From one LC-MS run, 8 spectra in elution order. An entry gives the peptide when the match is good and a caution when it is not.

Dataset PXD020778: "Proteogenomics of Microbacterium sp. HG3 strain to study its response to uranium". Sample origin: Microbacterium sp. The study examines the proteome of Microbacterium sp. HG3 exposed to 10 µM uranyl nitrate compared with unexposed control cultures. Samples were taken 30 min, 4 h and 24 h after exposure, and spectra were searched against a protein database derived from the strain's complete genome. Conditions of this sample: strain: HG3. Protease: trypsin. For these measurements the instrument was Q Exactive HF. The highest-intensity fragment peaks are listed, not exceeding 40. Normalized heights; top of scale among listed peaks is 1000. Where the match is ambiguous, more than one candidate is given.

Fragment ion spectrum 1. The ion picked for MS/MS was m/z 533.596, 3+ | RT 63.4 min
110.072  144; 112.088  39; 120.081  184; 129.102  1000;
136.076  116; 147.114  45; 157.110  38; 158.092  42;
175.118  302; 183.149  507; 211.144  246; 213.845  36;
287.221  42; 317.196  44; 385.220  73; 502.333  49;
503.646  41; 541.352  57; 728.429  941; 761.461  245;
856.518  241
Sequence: no peptide assigned

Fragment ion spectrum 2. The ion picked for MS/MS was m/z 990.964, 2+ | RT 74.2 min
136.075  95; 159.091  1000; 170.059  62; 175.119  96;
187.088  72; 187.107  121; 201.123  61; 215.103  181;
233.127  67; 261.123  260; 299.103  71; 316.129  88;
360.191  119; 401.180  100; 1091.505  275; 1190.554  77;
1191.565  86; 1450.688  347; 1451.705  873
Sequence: none found

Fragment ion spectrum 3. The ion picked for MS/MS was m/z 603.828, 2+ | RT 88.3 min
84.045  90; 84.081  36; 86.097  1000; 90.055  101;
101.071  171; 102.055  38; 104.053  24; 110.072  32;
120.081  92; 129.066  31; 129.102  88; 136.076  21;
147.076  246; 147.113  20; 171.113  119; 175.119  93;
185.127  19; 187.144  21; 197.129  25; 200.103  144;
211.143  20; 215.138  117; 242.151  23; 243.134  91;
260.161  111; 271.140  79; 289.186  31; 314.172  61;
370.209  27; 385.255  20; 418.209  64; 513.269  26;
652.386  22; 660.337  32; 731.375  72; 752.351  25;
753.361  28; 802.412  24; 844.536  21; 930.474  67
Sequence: unidentified

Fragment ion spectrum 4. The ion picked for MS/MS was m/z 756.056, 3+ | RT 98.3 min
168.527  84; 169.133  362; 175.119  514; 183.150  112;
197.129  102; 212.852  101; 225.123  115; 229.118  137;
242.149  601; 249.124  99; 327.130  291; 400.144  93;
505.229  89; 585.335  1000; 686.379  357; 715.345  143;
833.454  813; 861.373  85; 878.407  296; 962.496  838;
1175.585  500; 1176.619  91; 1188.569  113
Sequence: no confident match

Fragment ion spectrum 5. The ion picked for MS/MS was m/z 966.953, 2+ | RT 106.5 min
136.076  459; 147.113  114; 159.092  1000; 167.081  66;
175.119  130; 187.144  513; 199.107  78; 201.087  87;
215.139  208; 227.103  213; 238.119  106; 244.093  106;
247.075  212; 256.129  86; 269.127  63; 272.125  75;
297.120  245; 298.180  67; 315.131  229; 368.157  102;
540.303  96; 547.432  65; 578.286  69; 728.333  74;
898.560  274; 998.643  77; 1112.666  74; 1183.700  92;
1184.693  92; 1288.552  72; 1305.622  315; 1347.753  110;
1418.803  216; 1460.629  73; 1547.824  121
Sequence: unassigned

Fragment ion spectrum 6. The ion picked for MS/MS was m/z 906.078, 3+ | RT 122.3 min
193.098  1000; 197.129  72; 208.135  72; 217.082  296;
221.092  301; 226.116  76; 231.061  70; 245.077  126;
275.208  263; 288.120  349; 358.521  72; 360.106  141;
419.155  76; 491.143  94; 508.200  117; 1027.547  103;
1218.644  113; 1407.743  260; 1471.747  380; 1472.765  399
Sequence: none found

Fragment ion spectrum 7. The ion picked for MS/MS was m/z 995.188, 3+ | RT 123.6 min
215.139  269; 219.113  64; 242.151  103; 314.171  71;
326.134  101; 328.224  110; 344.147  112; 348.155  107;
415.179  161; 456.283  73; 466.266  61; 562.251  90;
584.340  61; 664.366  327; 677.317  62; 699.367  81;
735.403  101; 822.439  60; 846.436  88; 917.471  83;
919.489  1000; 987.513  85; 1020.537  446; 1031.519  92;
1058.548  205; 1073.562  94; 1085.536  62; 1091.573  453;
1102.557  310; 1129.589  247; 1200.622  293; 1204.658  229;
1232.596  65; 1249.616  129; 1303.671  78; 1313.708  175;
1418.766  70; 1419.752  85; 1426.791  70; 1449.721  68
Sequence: not identified

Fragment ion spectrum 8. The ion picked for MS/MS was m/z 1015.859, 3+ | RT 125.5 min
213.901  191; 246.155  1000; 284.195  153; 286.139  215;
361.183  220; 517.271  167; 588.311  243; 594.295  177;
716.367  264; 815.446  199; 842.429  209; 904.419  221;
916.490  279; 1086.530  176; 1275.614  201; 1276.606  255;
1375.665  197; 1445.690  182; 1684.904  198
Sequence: no reliable match